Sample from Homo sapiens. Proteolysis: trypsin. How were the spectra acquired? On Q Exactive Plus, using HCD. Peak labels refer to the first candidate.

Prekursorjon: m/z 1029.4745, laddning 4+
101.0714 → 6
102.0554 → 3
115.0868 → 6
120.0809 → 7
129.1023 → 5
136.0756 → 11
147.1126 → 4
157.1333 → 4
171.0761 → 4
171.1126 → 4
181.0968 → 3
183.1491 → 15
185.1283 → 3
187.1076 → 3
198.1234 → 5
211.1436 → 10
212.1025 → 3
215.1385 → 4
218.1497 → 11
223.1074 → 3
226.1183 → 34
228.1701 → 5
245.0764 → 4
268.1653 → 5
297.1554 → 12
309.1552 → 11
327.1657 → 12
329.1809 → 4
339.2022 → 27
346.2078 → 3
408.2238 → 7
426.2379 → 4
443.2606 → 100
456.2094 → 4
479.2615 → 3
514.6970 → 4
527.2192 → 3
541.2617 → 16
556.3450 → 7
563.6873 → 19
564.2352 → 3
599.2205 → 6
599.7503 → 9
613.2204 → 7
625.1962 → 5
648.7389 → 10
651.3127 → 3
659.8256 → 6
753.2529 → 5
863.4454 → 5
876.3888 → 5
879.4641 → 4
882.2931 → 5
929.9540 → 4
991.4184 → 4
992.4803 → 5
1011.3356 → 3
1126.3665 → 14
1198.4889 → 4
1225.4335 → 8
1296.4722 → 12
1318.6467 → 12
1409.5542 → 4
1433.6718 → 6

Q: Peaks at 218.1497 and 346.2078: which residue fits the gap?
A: With a residue mass of 128.0586, glutamine (Q) matches the gap of 128.0581.

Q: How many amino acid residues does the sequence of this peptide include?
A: It has 37 residues.

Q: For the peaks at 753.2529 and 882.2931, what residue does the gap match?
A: gap=129.0402; residue=glutamate (E); residue mass=129.0426

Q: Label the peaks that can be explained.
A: imm. Q (101.07), imm. E (102.06), imm. F (120.08), y(1)-H2O (129.10), imm. Y (136.08), y(1) (147.11), int. AL-CO (157.13), int. VA (171.11), int. PI-CO (183.15), int. AL (185.13), int. QP-CO (198.12), int. PI (211.14), int. LT (215.14), y(2) (218.15), int. QP (226.12), int. ED (245.08), int. PQA (297.16), int. PQT-H2O (309.16), int. PQT (327.17), y(3)-NH3 (329.18), int. PIQ (339.20), y(3) (346.21), y(4)-NH3 (426.24), y(4) (443.26), int. PTQE (456.21), b(10)-H3PO4 2+ (514.70), b(5)-H3PO4 (527.22), int. PQTVD (541.26), y(5) (556.35), b(10) 2+ (563.69), b(11)-H3PO4 2+ (564.24), b(12)-H3PO4 2+ (599.75), b(11) 2+ (613.22), b(5) (625.20), b(12) 2+ (648.74), y(11)-NH3 2+ (651.31), y(11) 2+ (659.83), b(7) (753.25), y(7) (863.45), b(8) (882.29), y(16) 2+ (929.95), y(8) (992.48), b(9) (1011.34), b(10) (1126.37), b(12)-H3PO4 (1198.49), b(11) (1225.43), b(12) (1296.47), y(11) (1318.65), b(13) (1409.55), y(12) (1433.67)

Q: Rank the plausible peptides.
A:
- ARDS(ph)DGAEEDVALTSYGTPIQPQTVDPTQEC(cam)FIPQAK, probability 99%

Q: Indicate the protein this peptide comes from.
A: G-protein coupled receptor family C group 5 member D (GPRC5D, Q9NZD1), residues 299 to 335.

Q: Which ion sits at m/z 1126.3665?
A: m/z 1126.3665, ion b(10), the first 10 residues (ARDSDGAEED), charge 1+.

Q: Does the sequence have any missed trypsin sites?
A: 1 altogether: after R2.